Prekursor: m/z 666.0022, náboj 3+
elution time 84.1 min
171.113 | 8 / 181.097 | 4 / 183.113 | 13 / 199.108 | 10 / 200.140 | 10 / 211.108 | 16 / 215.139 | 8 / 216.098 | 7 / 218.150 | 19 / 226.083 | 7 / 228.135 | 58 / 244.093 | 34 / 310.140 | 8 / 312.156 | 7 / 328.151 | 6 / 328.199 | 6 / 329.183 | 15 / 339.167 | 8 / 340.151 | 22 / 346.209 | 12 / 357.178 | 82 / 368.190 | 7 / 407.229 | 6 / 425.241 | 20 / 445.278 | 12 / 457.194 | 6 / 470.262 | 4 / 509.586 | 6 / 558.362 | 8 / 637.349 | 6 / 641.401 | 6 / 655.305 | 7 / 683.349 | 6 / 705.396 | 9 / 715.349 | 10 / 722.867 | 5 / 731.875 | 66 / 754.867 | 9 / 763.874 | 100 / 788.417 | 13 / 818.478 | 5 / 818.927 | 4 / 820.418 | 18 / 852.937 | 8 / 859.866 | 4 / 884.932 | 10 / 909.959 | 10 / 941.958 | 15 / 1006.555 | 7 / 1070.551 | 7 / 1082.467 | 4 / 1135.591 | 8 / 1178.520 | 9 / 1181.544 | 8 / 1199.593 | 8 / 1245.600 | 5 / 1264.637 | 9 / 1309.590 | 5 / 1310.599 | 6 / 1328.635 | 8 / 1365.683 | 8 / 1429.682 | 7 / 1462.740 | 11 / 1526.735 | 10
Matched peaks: 171.113 -> int(PT-CO), 181.097 -> int(PT-H2O), 199.108 -> int(PT), 200.140 -> a2, 211.108 -> b2-NH3, 216.098 -> int(NE-CO), 218.150 -> y2, 226.083 -> int(NE-H2O), 228.135 -> b2, 244.093 -> int(NE), 310.140 -> int(PTE-H2O), 328.151 -> int(PTE), 328.199 -> y3-H2O, 329.183 -> a3, 339.167 -> b3-H2O, 340.151 -> b3-NH3, 346.209 -> y3, 357.178 -> b3, 445.278 -> y4, 457.194 -> int(PTEE), 470.262 -> b4, 558.362 -> y5, 641.401 -> y6-CH4SO, 683.349 -> y12-CH4SO^2, 705.396 -> y6, 715.349 -> y12^2, 731.875 -> y13-CH4SO^2, 754.867 -> y13-H2O^2, 763.874 -> y13^2, 788.417 -> y14-CH4SO^2, 818.478 -> y7, 820.418 -> y14^2, 852.937 -> y15-CH4SO^2, 884.932 -> y15^2, 909.959 -> y16-CH4SO^2, 941.958 -> y16^2, 1006.555 -> y9-CH4SO, 1070.551 -> y9, 1135.591 -> y10-CH4SO, 1178.520 -> b10, 1199.593 -> y10, 1264.637 -> y11-CH4SO, 1328.635 -> y11, 1365.683 -> y12-CH4SO, 1429.682 -> y12, 1462.740 -> y13-CH4SO, 1526.735 -> y13
Candidate: INELPTEETEIM(ox)IVQAK plus a sodium ion in place of a proton (+21.982 Da), site not determined
Confidence in the match: highly likely
Source protein: Bromodomain-containing protein 4 (BRD4, O60885) | Residues: 161-177

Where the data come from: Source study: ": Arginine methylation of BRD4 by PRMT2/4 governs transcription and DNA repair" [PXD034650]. Biological source: Homo sapiens. The sample: strain: HEK293T; material: Myc-BRD4 immunoprecipitate gel band; genotype: overexpression of Myc-BRD4. Enzyme: trypsin. The instrument was Orbitrap Fusion Lumos, and the fragmentation method was HCD.